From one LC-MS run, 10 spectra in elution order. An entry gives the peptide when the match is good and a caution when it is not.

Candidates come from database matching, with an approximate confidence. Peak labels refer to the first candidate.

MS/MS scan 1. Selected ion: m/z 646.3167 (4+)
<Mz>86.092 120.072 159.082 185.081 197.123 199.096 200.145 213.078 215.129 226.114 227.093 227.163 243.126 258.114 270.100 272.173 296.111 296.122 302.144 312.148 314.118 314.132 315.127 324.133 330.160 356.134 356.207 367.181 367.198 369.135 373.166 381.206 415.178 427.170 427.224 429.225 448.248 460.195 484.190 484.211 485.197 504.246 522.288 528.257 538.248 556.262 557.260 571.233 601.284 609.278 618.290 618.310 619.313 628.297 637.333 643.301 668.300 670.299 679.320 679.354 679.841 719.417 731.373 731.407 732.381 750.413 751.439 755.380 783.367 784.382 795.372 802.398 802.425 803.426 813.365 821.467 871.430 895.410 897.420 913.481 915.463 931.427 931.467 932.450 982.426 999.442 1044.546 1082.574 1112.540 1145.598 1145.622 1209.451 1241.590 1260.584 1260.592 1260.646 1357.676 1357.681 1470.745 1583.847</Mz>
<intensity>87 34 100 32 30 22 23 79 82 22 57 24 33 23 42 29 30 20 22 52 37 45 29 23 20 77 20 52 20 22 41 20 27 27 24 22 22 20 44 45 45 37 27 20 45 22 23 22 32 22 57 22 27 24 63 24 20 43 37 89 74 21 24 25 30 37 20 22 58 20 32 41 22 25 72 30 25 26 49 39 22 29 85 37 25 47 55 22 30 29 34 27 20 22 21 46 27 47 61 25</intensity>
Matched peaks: 367.198 -> y2, 618.290 -> y4, 731.373 -> y5, 802.425 -> y6, 931.467 -> y7, 1044.546 -> y8, 1145.598 -> y9, 1260.646 -> y10, 1357.676 -> y11, 679.354 -> y11^2, 1470.745 -> y12, 1583.847 -> y13, 330.160 -> b3, 427.224 -> b4, 556.262 -> b5, 813.365 -> b7, 999.442 -> b8, 1112.540 -> b9, 601.284 -> y4-17, 538.248 -> b5-18, 982.426 -> b8-17, 528.257 -> int. INHY, 783.367 -> int. PEEQWL
Proposed sequence: ELSPEEQWLLPDTIEAINHYK(cam) (prob. 45%) / ELSPEEQWLLPDTIEAINH(cam)YK (prob. 20%)
The site of the modification is ambiguous.

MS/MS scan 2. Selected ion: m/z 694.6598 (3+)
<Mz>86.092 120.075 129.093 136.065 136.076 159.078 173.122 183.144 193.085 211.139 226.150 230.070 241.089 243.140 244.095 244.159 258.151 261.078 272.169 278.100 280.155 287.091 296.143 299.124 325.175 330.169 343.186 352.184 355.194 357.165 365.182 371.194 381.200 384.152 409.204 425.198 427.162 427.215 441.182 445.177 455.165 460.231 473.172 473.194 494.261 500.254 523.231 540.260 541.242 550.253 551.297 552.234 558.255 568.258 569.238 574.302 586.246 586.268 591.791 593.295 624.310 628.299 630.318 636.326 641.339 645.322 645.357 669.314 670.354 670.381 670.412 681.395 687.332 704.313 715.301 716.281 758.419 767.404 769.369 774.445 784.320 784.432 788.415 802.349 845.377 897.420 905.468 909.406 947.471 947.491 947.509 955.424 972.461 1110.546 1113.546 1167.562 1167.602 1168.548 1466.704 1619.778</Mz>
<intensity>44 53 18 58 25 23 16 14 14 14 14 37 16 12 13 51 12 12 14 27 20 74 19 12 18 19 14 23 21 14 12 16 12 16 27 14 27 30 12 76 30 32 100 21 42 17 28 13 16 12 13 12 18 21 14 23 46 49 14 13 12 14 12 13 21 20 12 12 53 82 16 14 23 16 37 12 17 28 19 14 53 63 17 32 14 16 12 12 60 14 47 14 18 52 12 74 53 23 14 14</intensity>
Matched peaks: 460.231 -> y4, 670.381 -> y6, 784.432 -> y7, 947.491 -> y8, 1110.546 -> y9, 1167.562 -> y10, 473.172 -> b4, 586.268 -> b5, 715.301 -> b6, 802.349 -> b7, 972.461 -> b9, 355.194 -> y3-18, 767.404 -> y7-17, 455.165 -> b4-18, 568.258 -> b5-18, 784.320 -> b7-18, 897.420 -> b8-18, 330.169 -> int. IES, 441.182 -> int. YYN, 136.076 -> imm. Y
Proposed sequence: D(cam)GGWIESIGYYNPLSEPK (prob. 30%) / (cam)-DGGWIESIGYYNPLSEPK (prob. 15%)
The site of the modification is ambiguous.

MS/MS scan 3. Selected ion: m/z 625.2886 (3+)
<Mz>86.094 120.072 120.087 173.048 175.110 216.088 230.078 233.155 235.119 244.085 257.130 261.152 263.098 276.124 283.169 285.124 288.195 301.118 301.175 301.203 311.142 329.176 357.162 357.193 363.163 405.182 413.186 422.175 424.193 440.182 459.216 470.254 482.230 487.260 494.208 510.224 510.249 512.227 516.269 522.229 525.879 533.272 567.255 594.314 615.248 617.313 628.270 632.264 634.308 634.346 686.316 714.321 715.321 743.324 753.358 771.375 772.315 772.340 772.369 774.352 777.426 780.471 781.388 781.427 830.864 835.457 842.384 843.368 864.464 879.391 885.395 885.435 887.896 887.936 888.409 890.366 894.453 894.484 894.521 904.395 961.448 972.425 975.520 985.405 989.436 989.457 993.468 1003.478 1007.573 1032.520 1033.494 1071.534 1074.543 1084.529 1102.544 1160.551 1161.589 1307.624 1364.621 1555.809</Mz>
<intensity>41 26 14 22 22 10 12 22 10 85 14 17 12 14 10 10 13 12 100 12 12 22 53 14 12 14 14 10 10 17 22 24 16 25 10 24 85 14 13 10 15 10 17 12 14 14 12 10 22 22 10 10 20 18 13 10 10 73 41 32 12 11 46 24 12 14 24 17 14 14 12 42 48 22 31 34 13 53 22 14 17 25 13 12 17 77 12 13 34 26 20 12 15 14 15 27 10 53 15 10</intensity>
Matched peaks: 510.249 -> y4, 772.340 -> y6, 885.435 -> y7, 1160.551 -> y9, 1307.624 -> y10, 887.896 -> y14^2, 567.255 -> b5, 714.321 -> b6, 842.384 -> b7, 989.457 -> b8, 1102.544 -> b9, 1364.621 -> b11, 879.391 -> y14-17^2, 413.186 -> b7-17^2, 972.425 -> b8-17, 1084.529 -> b9-18, 961.448 -> a8, 1074.543 -> a9, 86.094 -> imm. L/I
Proposed sequence: VN(deam)NTHFQFLFDFGMR (prob. 70%) / VNN(deam)THFQFLFDFGMR (prob. 25%)
The site of the modification is ambiguous.

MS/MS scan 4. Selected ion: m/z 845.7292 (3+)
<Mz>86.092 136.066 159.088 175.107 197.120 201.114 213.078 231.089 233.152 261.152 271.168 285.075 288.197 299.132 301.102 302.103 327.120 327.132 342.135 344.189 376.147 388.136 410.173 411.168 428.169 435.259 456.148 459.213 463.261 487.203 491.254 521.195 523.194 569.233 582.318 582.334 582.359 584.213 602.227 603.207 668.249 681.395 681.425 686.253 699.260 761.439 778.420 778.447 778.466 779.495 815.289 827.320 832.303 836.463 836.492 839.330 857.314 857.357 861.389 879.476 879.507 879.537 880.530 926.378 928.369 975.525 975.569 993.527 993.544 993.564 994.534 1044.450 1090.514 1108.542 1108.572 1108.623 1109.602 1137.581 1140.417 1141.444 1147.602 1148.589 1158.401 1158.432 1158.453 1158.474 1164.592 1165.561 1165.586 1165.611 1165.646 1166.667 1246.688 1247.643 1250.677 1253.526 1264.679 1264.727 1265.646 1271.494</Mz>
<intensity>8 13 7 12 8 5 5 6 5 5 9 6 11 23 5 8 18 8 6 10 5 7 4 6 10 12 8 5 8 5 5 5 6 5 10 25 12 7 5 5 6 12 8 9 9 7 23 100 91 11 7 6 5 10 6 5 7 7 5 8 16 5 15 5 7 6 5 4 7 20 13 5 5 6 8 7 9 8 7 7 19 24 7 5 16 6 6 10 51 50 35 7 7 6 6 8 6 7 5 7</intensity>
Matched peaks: 288.197 -> y2, 582.334 -> y4, 681.395 -> y5, 778.466 -> y6, 879.507 -> y7, 994.534 -> y8, 1108.572 -> y9, 1165.611 -> y10, 1264.679 -> y11, 327.132 -> b2, 686.253 -> b5, 857.314 -> b7, 1158.432 -> b9, 1271.494 -> b10, 761.439 -> y6-17, 1147.602 -> y10-18, 1148.589 -> y10-17, 1247.643 -> y11-17, 410.173 -> b3-18, 668.249 -> b5-18, 839.330 -> b7-18, 1140.417 -> b9-18, 1253.526 -> b10-18, 299.132 -> a2, 159.088 -> imm. W
Proposed sequence: YYTEEGNWDLVGNN(deam)TPVFFIR (prob. 60%) / YYTEEGNWDLVGN(deam)NTPVFFIR (prob. 35%)
The site of the modification is ambiguous.

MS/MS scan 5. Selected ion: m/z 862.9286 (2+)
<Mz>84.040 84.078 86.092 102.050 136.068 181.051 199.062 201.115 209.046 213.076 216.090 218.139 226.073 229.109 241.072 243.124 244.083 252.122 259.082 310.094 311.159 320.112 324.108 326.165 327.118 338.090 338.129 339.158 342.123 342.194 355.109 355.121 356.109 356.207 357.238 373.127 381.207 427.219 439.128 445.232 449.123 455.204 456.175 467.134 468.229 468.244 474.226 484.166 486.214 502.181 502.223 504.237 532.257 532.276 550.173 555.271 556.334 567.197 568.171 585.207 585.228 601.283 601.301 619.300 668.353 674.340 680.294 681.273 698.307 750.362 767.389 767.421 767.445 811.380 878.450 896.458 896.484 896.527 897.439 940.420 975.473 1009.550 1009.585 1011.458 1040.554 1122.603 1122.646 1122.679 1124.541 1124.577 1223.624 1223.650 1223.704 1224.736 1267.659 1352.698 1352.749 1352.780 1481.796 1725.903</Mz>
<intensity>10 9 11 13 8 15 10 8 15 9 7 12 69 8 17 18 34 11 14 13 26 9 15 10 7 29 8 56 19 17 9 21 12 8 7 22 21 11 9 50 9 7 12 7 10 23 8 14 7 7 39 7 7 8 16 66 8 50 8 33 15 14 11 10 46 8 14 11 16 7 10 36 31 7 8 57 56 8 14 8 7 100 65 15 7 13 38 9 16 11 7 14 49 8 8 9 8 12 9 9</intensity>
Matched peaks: 381.207 -> y3, 468.244 -> y4, 555.271 -> y5, 668.353 -> y6, 767.421 -> y7, 896.484 -> y8, 1009.550 -> y9, 1122.646 -> y10, 1223.704 -> y11, 1352.749 -> y12, 1481.796 -> y13, 502.181 -> b4, 878.450 -> y8-18, 355.121 -> b3-18, 356.109 -> b3-17, 484.166 -> b4-18, 585.207 -> b5-18, 698.307 -> b6-18, 811.380 -> b7-18, 940.420 -> b8-18
Proposed sequence: ENEETIIEVLSSYAK (prob. 75%)

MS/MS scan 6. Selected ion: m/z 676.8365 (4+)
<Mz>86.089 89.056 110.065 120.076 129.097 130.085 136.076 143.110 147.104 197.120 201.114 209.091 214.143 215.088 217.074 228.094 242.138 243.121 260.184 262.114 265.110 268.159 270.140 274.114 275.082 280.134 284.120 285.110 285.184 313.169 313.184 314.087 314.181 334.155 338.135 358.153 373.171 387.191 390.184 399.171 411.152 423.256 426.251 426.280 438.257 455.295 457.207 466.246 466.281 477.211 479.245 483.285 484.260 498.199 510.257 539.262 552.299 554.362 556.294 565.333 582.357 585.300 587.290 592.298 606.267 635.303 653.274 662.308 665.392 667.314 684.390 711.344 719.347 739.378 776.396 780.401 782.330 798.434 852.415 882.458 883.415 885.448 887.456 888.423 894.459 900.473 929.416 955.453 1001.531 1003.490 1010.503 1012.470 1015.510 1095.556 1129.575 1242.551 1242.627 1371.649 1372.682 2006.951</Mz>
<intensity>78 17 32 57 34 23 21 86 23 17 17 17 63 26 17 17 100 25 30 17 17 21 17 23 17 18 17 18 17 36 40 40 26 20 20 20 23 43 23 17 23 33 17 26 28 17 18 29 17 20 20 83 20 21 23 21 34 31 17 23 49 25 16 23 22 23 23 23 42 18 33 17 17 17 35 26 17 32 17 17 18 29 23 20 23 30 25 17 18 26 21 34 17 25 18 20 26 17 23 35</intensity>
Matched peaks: 423.256 -> y3, 552.299 -> y4, 665.392 -> y5, 780.401 -> y6, 894.459 -> y7, 1371.649 -> y11, 1012.470 -> y17^2, 313.184 -> b3, 483.285 -> b5, 582.357 -> b6, 130.085 -> y1-17, 539.262 -> y9-18^2, 455.295 -> a5, 554.362 -> a6, 136.076 -> imm. Y
Proposed sequence: (cam)-LAALGVVDSEIAHEFNSNDLEYLK (prob. 40%)

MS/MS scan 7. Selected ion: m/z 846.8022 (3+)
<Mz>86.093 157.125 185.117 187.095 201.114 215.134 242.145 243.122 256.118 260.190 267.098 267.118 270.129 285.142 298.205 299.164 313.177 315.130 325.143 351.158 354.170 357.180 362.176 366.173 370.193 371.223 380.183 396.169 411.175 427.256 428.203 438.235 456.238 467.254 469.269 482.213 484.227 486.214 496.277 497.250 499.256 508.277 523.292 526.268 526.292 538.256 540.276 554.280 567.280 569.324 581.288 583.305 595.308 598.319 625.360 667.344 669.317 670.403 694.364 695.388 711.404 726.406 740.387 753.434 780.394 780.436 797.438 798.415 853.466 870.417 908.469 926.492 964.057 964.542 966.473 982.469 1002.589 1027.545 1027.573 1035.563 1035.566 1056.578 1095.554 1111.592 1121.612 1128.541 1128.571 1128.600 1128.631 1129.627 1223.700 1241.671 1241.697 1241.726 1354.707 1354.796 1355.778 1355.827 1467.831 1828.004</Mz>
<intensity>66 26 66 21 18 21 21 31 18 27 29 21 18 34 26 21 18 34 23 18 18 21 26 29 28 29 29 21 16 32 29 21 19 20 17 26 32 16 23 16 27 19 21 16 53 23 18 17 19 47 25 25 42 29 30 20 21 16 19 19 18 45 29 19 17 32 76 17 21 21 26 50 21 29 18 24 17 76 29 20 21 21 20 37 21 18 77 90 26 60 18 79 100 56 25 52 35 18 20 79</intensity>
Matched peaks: 526.292 -> y4, 625.360 -> y5, 726.406 -> y6, 797.438 -> y7, 926.492 -> y8, 1027.545 -> y9, 1128.600 -> y10, 1241.671 -> y11, 1467.831 -> y13, 1828.004 -> y17, 964.057 -> y18^2, 1056.578 -> y20^2, 427.256 -> b4, 711.404 -> b7, 371.223 -> y3-18, 908.469 -> y8-18, 523.292 -> b5-18, 595.308 -> b6-17, 694.364 -> b7-17, 780.436 -> b8-18, 315.130 -> int. Q(deam)NA, 366.173 -> int. VHE
Proposed sequence: IALQ(deam)NAVSVSSLLLTTEATVHEIK (prob. 90%)

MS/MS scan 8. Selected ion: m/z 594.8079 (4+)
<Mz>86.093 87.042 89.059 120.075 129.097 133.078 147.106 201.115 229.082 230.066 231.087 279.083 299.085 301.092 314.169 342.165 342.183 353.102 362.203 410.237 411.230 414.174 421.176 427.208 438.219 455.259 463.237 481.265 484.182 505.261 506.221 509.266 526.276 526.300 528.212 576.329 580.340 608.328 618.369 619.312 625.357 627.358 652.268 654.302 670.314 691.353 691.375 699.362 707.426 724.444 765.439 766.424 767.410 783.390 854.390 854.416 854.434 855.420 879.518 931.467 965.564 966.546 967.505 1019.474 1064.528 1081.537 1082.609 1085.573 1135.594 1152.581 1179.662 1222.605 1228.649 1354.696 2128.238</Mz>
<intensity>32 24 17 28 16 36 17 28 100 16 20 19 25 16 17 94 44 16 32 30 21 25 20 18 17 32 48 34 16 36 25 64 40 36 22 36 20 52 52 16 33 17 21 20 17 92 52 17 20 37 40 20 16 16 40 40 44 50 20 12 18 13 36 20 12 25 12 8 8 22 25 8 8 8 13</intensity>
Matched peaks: 362.203 -> y3, 576.329 -> y5, 691.353 -> y6, 854.434 -> y7, 967.505 -> y8, 1081.537 -> y9, 1152.581 -> y10, 342.183 -> b3, 455.259 -> b4, 526.300 -> b5, 625.357 -> b6, 724.444 -> b7, 1064.528 -> y9-17, 1222.605 -> y11-17, 509.266 -> b5-17, 608.328 -> b6-17, 505.261 -> int. LYDI, 506.221 -> int. NLYD
Proposed sequence: (cam)-GNLLAVVLADNSANLYDITSQK (prob. 45%)

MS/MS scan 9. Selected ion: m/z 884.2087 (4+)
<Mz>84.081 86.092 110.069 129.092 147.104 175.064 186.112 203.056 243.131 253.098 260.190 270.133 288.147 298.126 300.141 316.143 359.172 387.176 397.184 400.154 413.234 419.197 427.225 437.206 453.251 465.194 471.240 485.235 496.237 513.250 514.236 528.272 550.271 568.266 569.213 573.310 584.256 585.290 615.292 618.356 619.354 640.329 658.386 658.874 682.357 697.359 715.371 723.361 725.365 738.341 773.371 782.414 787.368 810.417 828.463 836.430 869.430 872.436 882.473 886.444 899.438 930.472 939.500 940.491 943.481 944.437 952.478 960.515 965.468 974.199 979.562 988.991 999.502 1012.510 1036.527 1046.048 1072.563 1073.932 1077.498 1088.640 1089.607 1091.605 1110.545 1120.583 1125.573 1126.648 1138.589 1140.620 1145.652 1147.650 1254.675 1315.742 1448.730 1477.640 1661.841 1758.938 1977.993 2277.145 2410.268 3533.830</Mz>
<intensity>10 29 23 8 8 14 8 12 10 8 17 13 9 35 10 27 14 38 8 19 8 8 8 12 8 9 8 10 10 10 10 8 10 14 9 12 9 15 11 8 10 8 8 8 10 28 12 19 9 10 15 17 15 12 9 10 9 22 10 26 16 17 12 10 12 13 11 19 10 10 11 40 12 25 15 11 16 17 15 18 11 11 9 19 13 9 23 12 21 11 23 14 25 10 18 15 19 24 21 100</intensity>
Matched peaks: none
Proposed sequence: no reliable match

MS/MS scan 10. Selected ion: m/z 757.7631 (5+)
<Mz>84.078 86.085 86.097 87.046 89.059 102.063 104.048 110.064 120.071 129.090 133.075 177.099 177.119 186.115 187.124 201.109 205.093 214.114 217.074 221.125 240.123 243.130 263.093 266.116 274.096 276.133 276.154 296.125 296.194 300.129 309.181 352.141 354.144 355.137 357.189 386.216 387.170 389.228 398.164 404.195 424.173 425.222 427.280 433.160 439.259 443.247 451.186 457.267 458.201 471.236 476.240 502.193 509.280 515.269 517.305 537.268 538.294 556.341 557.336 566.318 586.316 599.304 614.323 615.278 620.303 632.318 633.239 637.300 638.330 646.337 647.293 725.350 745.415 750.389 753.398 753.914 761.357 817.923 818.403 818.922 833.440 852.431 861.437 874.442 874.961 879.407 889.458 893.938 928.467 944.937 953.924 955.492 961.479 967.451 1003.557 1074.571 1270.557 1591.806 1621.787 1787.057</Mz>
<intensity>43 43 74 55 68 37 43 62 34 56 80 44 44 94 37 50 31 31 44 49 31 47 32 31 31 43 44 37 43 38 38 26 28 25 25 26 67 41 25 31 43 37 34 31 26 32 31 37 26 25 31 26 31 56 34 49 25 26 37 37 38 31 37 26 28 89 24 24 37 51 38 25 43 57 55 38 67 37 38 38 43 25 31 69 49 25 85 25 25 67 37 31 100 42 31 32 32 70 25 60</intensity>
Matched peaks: 276.154 -> y2, 517.305 -> y5, 646.337 -> y6, 761.357 -> y7, 889.458 -> y8, 753.398 -> y14^2, 817.923 -> y15^2, 874.442 -> y16^2, 214.114 -> b2, 637.300 -> b6, 750.389 -> b7, 953.924 -> b18^2, 186.115 -> y3-18^2, 443.247 -> y4-17, 833.440 -> b8-18, 944.937 -> b18-18^2, 276.133 -> int. GAF, 86.097 -> imm. L/I
Proposed sequence: (cam)-GVSAHQITTGEAC(cam)HLEASMIEGAFDLLKDEGALEK (prob. 35%)

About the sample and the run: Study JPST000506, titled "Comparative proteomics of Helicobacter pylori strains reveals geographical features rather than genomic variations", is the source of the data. Recorded for this sample: organism: Helicobacter pylori. The proteins had been digested by trypsin.